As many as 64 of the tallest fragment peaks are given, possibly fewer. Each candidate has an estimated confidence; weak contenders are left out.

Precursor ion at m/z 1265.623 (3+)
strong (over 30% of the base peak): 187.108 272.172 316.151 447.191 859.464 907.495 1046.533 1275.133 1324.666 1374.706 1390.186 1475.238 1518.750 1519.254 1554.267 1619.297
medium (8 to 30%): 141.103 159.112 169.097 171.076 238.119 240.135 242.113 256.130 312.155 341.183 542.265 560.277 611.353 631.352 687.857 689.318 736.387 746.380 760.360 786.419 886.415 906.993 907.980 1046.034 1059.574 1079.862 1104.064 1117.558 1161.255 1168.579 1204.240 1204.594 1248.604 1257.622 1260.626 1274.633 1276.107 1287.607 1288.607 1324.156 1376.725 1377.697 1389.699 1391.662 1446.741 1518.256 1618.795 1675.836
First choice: SVEMLEASGLMVNVEDYDNKVGFSERANVPIEPR, 90%
Monoisotopic mass: 3793.8291 Da
Bonds covered: 14 of 33
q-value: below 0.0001
Protein match: Valine--tRNA ligase (valS, B2UMS7)
Location: 324-357
Matched peaks: [(159.112, "a2"), (169.097, "b2-H2O"), (187.108, "b2"), (272.172, "y2"), (316.151, "b3"), (447.191, "b4"), (542.265, "b5-H2O"), (560.277, "b5"), (611.353, "y5"), (689.318, "b6"), (736.387, "y13++"), (760.360, "b7"), (906.993, "y16++"), (907.495, "y16++ 13C"), (1046.034, "y18++"), (1046.533, "y18++ 13C"), (1274.633, "y22++"), (1324.156, "y23++"), (1389.699, "y24++"), (1518.256, "y27++")]

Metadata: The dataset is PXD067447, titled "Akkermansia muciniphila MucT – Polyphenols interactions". The sample originates from Akkermansia muciniphila ATCC BAA-835. Recorded for this sample: strain: MucT (ATCC BAA-835); material: cells; medium: basal medium; treatment: vehicle control; time: 21 h. The digest was prepared with trypsin. MS/MS on Orbitrap Exploris 480, fragmentation by HCD.